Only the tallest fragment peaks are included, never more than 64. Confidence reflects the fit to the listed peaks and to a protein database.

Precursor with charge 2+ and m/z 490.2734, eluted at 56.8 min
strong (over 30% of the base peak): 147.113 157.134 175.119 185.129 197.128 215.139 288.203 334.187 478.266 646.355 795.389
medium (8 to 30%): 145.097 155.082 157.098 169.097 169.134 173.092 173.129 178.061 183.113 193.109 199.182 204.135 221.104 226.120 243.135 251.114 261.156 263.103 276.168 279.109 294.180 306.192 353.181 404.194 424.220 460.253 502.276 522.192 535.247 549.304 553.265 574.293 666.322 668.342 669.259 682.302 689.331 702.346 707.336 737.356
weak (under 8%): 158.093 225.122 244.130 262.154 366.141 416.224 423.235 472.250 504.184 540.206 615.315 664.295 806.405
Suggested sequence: (+26)-IGHPAPSFK
Assignment confidence: probable
Modified residues: an acetaldehyde adduct on the N-terminus
Monoisotopic mass: 978.5287 Da
Order not fixed by the main ion series: I1-G2, P6-S7
Peak identities: 147.11 y1; 294.18 y2; 478.27 y4; 549.30 y5; 646.36 y6; 197.13 b2; 334.19 b3; 502.28 b5; 460.25 y4-18; 169.13 a2; 306.19 a3; 353.18 int PAPS

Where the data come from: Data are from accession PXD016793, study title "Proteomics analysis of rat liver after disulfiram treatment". The origin of the sample is Rattus norvegicus. Recorded for this sample: strain: Sprague-Dawley; material: liver; treatment: disulfiram; dose: 100 mg/kg body weight; medium: standard diet; time: 12 weeks. The protease used was trypsin. The instrument was Q Exactive, and the fragmentation method was HCD.